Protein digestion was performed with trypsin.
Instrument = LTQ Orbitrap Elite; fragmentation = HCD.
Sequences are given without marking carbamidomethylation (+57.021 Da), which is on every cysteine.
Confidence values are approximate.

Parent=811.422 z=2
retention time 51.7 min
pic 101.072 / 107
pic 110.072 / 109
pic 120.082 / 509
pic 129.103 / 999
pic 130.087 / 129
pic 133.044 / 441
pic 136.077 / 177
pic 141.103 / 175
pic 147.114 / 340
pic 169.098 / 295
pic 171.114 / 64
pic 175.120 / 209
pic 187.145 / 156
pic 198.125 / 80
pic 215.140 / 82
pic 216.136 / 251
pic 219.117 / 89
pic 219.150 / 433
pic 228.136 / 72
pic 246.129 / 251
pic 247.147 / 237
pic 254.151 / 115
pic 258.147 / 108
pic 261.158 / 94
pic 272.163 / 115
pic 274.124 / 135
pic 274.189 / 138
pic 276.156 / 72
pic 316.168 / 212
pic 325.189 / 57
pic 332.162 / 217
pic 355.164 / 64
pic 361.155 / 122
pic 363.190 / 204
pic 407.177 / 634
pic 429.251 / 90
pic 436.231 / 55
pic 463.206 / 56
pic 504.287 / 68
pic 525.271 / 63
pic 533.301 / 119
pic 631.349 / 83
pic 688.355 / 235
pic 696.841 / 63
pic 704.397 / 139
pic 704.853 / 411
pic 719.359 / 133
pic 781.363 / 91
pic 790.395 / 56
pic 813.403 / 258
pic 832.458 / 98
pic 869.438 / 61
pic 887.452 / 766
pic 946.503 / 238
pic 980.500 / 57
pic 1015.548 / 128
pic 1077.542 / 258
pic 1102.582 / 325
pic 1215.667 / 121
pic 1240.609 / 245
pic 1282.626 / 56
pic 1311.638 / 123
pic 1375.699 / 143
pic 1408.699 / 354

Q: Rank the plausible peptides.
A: FVCISKPAGEGISEK [confident]

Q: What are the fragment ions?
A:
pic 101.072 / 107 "unknown"
pic 110.072 / 109 "unknown"
pic 120.082 / 509 "immonium F"
pic 129.103 / 999 "y(1)-18"
pic 130.087 / 129 "y(1)-17"
pic 133.044 / 441 "immonium C(cam)"
pic 136.077 / 177 "unknown"
pic 141.103 / 175 "unknown"
pic 147.114 / 340 "y(1)"
pic 169.098 / 295 "unknown"
pic 171.114 / 64 "unknown"
pic 175.120 / 209 "unknown"
pic 187.145 / 156 "unknown"
pic 198.125 / 80 "unknown"
pic 215.140 / 82 "unknown"
pic 216.136 / 251 "unknown"
pic 219.117 / 89 "unknown"
pic 219.150 / 433 "a(2)"
pic 228.136 / 72 "unknown"
pic 246.129 / 251 "unknown"
pic 247.147 / 237 "b(2)"
pic 254.151 / 115 "unknown"
pic 258.147 / 108 "y(2)-18"
pic 261.158 / 94 "unknown"
pic 272.163 / 115 "unknown"
pic 274.124 / 135 "unknown"
pic 274.189 / 138 "unknown"
pic 276.156 / 72 "y(2)"
pic 316.168 / 212 "unknown"
pic 325.189 / 57 "unknown"
pic 332.162 / 217 "unknown"
pic 355.164 / 64 "internal-PAGE"
pic 361.155 / 122 "internal-CIS"
pic 363.190 / 204 "y(3)"
pic 407.177 / 634 "b(3)"
pic 429.251 / 90 "unknown"
pic 436.231 / 55 "unknown"
pic 463.206 / 56 "unknown"
pic 504.287 / 68 "unknown"
pic 525.271 / 63 "internal-PAGEGI"
pic 533.301 / 119 "y(5)"
pic 631.349 / 83 "unknown"
pic 688.355 / 235 "y(13)^2+"
pic 696.841 / 63 "unknown"
pic 704.397 / 139 "unknown"
pic 704.853 / 411 "unknown"
pic 719.359 / 133 "y(7)"
pic 781.363 / 91 "unknown"
pic 790.395 / 56 "y(8)"
pic 813.403 / 258 "unknown"
pic 832.458 / 98 "unknown"
pic 869.438 / 61 "y(9)-18"
pic 887.452 / 766 "y(9)"
pic 946.503 / 238 "unknown"
pic 980.500 / 57 "unknown"
pic 1015.548 / 128 "y(10)"
pic 1077.542 / 258 "unknown"
pic 1102.582 / 325 "y(11)"
pic 1215.667 / 121 "y(12)"
pic 1240.609 / 245 "unknown"
pic 1282.626 / 56 "unknown"
pic 1311.638 / 123 "unknown"
pic 1375.699 / 143 "y(13)"
pic 1408.699 / 354 "unknown"

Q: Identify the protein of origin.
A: Long chronological lifespan protein 2 (LCL2, Q59PT4), residues 89 to 103.

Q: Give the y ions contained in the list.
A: y1, y2, y3, y5, y7, y8, y9, y10, y11, y12 and y13.

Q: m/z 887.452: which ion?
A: mz=887.452; ion=y(9); description=the last 9 residues (PAGEGISEK), charge 1+